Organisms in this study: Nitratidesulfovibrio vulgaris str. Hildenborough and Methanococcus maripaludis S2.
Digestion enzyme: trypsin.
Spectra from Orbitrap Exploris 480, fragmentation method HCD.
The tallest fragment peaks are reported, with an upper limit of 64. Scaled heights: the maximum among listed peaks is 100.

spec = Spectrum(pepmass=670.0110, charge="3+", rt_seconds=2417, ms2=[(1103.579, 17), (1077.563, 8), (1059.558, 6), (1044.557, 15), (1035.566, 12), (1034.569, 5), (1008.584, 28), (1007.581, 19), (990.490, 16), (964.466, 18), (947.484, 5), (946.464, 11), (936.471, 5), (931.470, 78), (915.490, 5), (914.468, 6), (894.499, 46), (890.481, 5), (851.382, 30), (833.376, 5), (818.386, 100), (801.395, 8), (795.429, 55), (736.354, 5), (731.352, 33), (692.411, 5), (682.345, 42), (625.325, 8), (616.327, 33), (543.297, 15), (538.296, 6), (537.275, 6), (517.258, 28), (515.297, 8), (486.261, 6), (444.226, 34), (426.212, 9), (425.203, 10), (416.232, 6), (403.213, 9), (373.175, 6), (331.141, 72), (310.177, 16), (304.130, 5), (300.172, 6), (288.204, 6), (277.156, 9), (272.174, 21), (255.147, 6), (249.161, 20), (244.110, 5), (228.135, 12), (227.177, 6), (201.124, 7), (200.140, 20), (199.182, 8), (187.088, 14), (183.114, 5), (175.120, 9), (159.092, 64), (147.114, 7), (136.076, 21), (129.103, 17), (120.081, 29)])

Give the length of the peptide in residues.
18 residues long.

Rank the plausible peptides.
LYSSEGVDLIISDVNMPR
Match confidence: 0.99

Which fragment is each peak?
y7 at 818.386; y8 at 931.470; y6 at 731.352; y5 at 616.327; b8 at 851.382; y4 at 517.258; imm Y at 136.076; y2 at 272.174; a2 at 249.161; b9 at 964.466; y9 at 1044.557; b9-18 at 946.464; y3 at 403.213; b2 at 277.156; y1 at 175.120; internal SEGV at 373.175; y2-17 at 255.147; b8-18 at 833.376; a9 at 936.471; b7 at 736.354
Probable co-eluting peptide: SGWLVIGSLDYK, 2+, precursor 669.36. Ions: y1 at 147.114; y2 at 310.177; b3 at 331.141; y3 at 425.203; b4 at 444.226; b5 at 543.297; y5 at 625.325; y6 at 682.345; y7 at 795.429; y8 at 894.499; y9 at 1007.581